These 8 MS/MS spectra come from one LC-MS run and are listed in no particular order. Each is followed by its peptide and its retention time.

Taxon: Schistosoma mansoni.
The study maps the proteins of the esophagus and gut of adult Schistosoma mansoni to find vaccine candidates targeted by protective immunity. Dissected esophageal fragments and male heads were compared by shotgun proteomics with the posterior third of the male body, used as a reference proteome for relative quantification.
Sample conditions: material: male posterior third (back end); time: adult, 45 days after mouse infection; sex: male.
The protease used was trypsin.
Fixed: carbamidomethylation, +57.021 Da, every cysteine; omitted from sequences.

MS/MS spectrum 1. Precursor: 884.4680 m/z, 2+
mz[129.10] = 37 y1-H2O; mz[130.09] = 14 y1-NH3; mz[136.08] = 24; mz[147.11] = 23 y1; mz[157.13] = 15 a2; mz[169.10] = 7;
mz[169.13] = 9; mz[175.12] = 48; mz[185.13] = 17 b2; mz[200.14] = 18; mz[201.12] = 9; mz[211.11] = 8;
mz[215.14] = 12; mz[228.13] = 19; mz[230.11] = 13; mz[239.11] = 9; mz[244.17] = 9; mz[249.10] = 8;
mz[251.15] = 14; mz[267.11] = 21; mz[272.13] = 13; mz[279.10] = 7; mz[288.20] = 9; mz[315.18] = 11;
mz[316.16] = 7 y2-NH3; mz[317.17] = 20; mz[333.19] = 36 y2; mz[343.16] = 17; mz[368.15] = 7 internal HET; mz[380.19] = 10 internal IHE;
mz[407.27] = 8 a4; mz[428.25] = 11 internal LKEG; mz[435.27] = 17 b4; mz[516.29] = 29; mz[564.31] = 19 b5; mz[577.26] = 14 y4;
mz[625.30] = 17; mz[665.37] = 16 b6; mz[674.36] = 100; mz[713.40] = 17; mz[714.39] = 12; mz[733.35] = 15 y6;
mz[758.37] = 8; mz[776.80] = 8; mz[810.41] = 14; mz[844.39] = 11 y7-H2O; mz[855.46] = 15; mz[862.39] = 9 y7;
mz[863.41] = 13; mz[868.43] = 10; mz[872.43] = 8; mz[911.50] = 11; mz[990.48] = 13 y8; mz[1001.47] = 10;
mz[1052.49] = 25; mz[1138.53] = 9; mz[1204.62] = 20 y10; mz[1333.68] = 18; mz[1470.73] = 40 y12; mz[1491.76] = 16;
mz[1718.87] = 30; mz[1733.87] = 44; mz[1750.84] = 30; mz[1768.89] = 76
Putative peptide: AIIHETLKEGVEDWK
How sure: 99%
tR = 78.5 min

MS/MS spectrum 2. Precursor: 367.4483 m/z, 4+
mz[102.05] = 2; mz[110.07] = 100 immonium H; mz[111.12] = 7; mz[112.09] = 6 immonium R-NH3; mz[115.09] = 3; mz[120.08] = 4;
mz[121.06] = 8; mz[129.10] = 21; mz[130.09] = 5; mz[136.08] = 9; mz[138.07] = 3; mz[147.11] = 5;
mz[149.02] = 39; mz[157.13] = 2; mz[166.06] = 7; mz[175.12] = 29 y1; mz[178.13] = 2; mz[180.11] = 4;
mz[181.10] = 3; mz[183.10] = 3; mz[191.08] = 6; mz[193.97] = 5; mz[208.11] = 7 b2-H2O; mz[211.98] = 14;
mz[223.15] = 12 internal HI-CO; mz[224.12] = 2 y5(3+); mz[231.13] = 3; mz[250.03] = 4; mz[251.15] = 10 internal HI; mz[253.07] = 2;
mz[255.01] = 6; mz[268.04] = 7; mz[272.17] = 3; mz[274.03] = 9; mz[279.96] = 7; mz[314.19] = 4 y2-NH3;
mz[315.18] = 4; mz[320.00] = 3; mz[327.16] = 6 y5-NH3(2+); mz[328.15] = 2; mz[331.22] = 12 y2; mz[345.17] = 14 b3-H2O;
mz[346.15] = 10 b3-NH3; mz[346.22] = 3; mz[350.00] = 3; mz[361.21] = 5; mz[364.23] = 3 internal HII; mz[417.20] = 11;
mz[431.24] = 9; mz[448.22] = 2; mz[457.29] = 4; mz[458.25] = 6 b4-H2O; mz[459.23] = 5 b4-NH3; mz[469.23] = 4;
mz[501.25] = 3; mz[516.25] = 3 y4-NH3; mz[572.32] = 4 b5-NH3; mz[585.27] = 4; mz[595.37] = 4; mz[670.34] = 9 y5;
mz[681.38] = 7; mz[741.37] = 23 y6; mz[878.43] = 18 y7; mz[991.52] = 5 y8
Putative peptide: QPHIIHAHSDRR
How sure: 99%
tR = 13.3 min

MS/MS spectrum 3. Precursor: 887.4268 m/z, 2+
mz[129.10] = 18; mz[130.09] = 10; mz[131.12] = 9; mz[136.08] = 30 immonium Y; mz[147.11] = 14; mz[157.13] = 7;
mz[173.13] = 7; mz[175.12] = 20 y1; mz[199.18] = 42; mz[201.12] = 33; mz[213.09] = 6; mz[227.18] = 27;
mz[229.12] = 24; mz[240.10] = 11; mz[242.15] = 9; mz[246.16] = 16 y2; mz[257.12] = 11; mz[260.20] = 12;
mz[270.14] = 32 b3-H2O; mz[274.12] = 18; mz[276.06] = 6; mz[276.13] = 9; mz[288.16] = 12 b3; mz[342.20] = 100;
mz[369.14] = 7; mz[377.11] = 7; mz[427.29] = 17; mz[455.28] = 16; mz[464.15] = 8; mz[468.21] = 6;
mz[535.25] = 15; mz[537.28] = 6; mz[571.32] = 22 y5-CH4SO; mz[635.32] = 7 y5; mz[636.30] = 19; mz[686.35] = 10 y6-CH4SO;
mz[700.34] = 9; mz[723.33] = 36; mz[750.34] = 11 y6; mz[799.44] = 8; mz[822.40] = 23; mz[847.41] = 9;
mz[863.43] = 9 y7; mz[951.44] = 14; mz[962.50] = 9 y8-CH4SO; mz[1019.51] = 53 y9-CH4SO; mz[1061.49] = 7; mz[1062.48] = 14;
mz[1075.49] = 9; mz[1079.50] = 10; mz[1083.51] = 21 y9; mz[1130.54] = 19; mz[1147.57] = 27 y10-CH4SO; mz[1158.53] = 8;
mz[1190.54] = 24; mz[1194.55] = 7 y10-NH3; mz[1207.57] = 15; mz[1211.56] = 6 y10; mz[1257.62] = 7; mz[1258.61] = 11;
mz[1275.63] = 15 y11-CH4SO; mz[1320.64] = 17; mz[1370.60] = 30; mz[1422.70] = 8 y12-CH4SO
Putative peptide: SSLFQQGYLDM[+15.9949]IEAR
How sure: 98%
Looks chimeric with: LIDIIQQEVSTCDLK/2 at m/z 887.97, with y1 147.11, b2 227.18, y2 260.20, b3 342.20, b4 455.28, y4 535.25, y5 636.30, y6 723.33, y7 822.40, y8 951.44, y9 1079.50, y10 1207.57, y11 1320.64
tR = 132.3 min

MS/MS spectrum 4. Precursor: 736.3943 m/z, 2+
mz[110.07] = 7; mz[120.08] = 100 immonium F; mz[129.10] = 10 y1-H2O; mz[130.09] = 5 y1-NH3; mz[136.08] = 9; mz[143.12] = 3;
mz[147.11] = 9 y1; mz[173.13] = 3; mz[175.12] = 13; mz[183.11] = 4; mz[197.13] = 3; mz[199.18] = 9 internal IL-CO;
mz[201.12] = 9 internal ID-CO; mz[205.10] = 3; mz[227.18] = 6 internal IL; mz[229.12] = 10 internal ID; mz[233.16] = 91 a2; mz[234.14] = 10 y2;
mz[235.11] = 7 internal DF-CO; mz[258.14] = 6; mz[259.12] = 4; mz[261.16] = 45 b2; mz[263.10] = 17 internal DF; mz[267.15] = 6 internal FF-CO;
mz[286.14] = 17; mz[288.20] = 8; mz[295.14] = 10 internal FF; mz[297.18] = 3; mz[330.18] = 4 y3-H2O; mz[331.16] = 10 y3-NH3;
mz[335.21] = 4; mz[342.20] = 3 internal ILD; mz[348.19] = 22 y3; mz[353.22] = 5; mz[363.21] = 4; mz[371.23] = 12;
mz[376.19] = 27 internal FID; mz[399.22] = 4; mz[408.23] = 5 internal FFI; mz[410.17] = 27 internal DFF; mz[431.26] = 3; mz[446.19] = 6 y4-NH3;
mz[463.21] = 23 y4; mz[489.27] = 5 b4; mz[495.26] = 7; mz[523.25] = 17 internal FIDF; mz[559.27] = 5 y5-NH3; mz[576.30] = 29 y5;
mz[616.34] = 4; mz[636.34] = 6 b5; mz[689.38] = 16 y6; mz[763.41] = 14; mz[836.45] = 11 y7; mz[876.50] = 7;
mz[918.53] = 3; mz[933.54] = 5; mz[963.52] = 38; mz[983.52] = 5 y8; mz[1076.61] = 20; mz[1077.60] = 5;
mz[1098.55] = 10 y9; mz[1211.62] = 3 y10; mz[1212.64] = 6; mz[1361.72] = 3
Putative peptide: IFIDFFILDNSK
How sure: 99%
tR = 192.4 min

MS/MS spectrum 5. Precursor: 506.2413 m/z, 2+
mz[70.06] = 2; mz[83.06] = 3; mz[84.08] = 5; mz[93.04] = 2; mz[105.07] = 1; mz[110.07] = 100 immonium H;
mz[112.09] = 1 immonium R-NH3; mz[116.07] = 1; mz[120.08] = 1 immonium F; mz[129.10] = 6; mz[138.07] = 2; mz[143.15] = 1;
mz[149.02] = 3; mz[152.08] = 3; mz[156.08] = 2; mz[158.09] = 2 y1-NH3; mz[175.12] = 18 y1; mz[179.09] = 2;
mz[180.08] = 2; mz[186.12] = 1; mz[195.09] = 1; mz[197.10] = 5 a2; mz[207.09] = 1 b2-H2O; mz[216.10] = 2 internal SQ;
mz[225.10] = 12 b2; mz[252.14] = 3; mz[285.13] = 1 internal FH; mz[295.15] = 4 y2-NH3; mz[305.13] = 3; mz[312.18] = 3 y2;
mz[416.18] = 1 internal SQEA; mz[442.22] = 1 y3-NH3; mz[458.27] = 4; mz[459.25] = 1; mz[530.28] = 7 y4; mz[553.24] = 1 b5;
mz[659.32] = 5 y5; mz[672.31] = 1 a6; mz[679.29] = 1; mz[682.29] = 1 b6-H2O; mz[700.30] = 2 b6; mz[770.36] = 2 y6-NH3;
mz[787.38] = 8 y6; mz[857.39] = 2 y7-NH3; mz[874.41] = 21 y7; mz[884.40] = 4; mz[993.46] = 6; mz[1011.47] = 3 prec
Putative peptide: HSQEAFHR
How sure: 99%
tR = 12.5 min

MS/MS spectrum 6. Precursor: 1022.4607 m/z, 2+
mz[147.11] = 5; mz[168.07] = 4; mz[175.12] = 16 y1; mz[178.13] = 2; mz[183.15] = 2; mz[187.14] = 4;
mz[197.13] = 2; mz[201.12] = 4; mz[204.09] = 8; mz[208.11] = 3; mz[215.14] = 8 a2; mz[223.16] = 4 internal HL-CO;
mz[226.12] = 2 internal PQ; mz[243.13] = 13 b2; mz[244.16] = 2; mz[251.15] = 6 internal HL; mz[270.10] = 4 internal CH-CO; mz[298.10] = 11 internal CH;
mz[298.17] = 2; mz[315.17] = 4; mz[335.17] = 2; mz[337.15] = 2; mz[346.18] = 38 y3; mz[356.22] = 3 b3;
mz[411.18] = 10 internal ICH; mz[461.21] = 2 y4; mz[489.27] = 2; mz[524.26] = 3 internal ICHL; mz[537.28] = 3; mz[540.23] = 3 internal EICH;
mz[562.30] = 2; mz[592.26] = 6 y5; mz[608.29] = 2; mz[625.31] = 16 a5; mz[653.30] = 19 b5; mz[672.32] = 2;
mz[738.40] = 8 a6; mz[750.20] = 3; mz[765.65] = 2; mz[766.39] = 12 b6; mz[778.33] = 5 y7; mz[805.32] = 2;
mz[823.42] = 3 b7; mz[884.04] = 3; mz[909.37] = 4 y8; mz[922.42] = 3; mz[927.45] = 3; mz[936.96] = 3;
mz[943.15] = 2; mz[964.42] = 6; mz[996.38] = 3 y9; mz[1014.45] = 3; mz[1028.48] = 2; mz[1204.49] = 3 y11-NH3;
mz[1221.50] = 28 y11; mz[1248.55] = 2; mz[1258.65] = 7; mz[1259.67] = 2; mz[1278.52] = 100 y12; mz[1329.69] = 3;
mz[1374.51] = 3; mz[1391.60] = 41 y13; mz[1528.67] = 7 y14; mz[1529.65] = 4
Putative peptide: LEICHLGPQSMGEMDGNR
How sure: 99%
tR = 97.8 min

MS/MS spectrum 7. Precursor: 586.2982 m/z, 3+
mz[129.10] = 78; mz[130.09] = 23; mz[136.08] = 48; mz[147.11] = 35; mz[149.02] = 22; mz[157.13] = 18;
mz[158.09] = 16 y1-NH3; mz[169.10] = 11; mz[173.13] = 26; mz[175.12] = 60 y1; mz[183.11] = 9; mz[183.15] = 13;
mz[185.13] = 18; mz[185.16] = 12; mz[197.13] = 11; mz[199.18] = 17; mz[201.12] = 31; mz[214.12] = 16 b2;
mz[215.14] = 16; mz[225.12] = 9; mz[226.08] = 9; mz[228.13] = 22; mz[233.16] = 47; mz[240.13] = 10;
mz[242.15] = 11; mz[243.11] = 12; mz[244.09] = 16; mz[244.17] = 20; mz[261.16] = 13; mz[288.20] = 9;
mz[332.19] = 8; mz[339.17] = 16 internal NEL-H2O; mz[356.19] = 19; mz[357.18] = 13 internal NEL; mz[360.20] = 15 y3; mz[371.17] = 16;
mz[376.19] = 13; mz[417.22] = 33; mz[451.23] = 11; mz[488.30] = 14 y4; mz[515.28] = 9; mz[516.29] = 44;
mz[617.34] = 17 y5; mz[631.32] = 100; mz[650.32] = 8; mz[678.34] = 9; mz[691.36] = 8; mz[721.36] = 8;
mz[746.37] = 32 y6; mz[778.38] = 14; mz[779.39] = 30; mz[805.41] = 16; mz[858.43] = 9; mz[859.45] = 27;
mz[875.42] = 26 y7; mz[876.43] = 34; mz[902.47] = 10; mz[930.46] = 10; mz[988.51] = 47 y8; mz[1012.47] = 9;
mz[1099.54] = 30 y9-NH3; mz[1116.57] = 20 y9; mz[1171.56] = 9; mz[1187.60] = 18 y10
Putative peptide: VNELNAQLEEEKNAR
How sure: 99%
tR = 48.4 min

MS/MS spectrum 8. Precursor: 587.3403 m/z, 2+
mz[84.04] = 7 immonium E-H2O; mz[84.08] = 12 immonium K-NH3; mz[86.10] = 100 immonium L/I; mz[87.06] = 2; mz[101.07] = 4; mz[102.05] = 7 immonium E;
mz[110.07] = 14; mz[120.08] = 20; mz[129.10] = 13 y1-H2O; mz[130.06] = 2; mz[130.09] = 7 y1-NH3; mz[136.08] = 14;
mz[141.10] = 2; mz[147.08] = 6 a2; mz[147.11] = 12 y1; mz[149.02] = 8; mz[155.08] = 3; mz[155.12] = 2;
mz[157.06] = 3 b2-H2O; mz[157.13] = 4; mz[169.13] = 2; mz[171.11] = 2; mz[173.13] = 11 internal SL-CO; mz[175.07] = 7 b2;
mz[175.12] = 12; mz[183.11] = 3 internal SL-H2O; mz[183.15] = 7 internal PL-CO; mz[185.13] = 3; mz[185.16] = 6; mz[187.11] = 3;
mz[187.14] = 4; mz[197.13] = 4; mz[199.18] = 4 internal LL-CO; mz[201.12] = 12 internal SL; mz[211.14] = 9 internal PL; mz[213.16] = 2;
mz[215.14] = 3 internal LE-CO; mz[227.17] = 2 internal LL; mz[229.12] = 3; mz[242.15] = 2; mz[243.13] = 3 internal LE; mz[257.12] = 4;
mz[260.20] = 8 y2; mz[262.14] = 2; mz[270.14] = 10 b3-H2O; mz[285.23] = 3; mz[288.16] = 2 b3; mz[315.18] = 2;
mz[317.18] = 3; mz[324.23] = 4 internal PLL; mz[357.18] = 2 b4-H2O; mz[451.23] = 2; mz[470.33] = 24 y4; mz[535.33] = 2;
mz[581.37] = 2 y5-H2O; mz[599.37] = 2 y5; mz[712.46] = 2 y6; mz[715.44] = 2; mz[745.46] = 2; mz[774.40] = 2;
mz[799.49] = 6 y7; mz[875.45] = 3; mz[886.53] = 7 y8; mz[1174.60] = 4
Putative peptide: SSLSSLEPLLK
How sure: 99%
tR = 110.9 min